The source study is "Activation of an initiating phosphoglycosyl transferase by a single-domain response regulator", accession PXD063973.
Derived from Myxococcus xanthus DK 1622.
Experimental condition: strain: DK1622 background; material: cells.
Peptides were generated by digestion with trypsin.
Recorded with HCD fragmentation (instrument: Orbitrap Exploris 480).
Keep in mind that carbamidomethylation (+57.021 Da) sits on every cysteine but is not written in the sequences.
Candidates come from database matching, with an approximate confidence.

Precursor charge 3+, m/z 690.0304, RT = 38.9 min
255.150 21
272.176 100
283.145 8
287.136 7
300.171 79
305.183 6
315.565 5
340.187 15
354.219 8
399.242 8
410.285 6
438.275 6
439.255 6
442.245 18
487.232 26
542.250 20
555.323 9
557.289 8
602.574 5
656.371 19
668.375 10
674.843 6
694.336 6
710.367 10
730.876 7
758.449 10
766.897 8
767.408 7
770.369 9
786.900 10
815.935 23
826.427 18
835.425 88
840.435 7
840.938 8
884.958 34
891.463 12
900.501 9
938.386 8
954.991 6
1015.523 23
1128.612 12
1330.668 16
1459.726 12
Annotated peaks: 305.183 (y3) | 442.245 (y4) | 555.323 (y5) | 656.371 (y6) | 900.501 (y8) | 1015.523 (y9) | 1128.612 (y10) | 1330.668 (y12) | 1459.726 (y13) | 786.900 (y14²⁺) | 835.425 (y15²⁺) | 557.289 (y15³⁺) | 884.958 (y16²⁺) | 300.171 (b2) | 399.242 (b3) | 826.427 (y15-H2O²⁺) | 272.176 (a2) | 340.187 (int PLE) | 439.255 (int VPLE) | 542.250 (int PLESD)
Likeliest peptide: WIVPLESDIDMLTLHTGK (99%)
Modified residues: none | Precursor error: -0.8 ppm | Organism: Myxococcus xanthus | Measured neutral mass: 2067.069 Da | Residues the ladder does not order: W1-I2, S7-D8, M11-L12, T16-K18